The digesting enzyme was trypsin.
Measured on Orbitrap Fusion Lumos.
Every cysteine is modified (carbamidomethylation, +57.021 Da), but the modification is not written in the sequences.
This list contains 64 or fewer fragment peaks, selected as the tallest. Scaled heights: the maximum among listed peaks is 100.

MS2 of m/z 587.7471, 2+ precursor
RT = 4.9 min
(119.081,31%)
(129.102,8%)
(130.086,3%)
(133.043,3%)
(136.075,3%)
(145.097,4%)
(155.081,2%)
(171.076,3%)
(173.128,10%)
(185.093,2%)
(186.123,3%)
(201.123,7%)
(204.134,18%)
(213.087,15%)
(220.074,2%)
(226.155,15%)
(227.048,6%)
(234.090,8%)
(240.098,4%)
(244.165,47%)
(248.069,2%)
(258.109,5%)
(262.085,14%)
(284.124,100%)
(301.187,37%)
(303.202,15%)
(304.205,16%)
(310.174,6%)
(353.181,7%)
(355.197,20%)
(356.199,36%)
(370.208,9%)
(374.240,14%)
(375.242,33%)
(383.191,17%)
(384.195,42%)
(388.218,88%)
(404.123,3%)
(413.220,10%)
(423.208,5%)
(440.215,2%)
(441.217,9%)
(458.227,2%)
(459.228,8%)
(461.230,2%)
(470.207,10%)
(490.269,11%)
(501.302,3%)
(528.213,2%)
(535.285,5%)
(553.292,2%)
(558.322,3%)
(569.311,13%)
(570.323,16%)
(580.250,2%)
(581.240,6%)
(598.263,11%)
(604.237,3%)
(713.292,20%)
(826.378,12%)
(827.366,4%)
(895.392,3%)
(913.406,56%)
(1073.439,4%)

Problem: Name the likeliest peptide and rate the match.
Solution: TCSLDQCYK (99%)

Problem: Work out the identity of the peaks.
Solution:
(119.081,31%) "unknown"
(129.102,8%) "y1-H2O"
(130.086,3%) "y1-NH3"
(133.043,3%) "imm. C(cam)"
(136.075,3%) "imm. Y"
(145.097,4%) "unknown"
(155.081,2%) "unknown"
(171.076,3%) "unknown"
(173.128,10%) "unknown"
(185.093,2%) "unknown"
(186.123,3%) "unknown"
(201.123,7%) "unknown"
(204.134,18%) "unknown"
(213.087,15%) "unknown"
(220.074,2%) "unknown"
(226.155,15%) "unknown"
(227.048,6%) "unknown"
(234.090,8%) "a2"
(240.098,4%) "unknown"
(244.165,47%) "unknown"
(248.069,2%) "unknown"
(258.109,5%) "unknown"
(262.085,14%) "b2"
(284.124,100%) "unknown"
(301.187,37%) "unknown"
(303.202,15%) "unknown"
(304.205,16%) "unknown"
(310.174,6%) "y2"
(353.181,7%) "unknown"
(355.197,20%) "unknown"
(356.199,36%) "unknown"
(370.208,9%) "unknown"
(374.240,14%) "unknown"
(375.242,33%) "unknown"
(383.191,17%) "unknown"
(384.195,42%) "unknown"
(388.218,88%) "unknown"
(404.123,3%) "unknown"
(413.220,10%) "unknown"
(423.208,5%) "unknown"
(440.215,2%) "unknown"
(441.217,9%) "unknown"
(458.227,2%) "unknown"
(459.228,8%) "unknown"
(461.230,2%) "unknown"
(470.207,10%) "y3"
(490.269,11%) "unknown"
(501.302,3%) "unknown"
(528.213,2%) "y8-H2O(2+)"
(535.285,5%) "unknown"
(553.292,2%) "unknown"
(558.322,3%) "unknown"
(569.311,13%) "unknown"
(570.323,16%) "unknown"
(580.250,2%) "y4-H2O"
(581.240,6%) "y4-NH3"
(598.263,11%) "y4"
(604.237,3%) "unknown"
(713.292,20%) "y5"
(826.378,12%) "y6"
(827.366,4%) "unknown"
(895.392,3%) "y7-H2O"
(913.406,56%) "y7"
(1073.439,4%) "y8"

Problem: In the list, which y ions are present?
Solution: y2, y3, y4, y5, y6, y7 and y8.

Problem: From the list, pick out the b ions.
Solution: b2.

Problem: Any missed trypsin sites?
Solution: No missed sites.